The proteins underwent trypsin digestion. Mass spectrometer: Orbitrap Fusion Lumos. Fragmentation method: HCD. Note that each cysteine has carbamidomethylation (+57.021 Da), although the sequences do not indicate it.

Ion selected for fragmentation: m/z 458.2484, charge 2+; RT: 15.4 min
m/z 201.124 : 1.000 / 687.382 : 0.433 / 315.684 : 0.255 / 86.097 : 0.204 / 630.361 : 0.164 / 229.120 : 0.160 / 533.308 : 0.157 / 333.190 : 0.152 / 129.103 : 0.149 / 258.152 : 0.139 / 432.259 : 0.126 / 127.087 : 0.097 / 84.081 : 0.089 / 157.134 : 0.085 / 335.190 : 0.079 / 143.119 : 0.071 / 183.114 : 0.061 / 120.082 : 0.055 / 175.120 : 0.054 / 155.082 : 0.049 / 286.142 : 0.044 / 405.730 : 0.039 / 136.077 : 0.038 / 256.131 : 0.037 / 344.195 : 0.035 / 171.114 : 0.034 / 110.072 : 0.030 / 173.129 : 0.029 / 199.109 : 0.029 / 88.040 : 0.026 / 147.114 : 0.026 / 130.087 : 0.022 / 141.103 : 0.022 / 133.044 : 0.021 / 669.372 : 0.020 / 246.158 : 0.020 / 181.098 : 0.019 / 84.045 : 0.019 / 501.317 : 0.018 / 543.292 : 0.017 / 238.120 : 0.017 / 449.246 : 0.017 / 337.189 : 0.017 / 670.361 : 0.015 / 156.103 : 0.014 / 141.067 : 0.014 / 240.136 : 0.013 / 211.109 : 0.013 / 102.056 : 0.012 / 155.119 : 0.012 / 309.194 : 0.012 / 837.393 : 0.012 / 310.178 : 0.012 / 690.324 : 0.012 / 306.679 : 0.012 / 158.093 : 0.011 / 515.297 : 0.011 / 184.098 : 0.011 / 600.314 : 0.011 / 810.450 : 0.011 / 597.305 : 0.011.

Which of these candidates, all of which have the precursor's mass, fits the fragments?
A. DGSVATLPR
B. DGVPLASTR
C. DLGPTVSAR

C, DLGPTVSAR.

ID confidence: 0.99
Peak assignments:
86.10 → immonium L/I
88.04 → a1
127.09 → int(GP-CO)
143.12 → int(LG-CO)
155.08 → int(GP)
158.09 → y1-NH3
171.11 → int(LG)
175.12 → y1
181.10 → int(PT-H2O)
199.11 → int(PT)
201.12 → a2
211.11 → b2-H2O
229.12 → b2
238.12 → int(GPT-H2O)
246.16 → y2
256.13 → int(GPT)
258.15 → y5-H2O++
286.14 → b3
306.68 → y6-H2O++
315.68 → y6++
333.19 → y3
335.19 → y7-H2O++
344.20 → y7++
432.26 → y4
449.25 → precursor-H2O++
515.30 → y5-H2O
533.31 → y5
630.36 → y6
669.37 → y7-H2O
670.36 → y7-NH3
687.38 → y7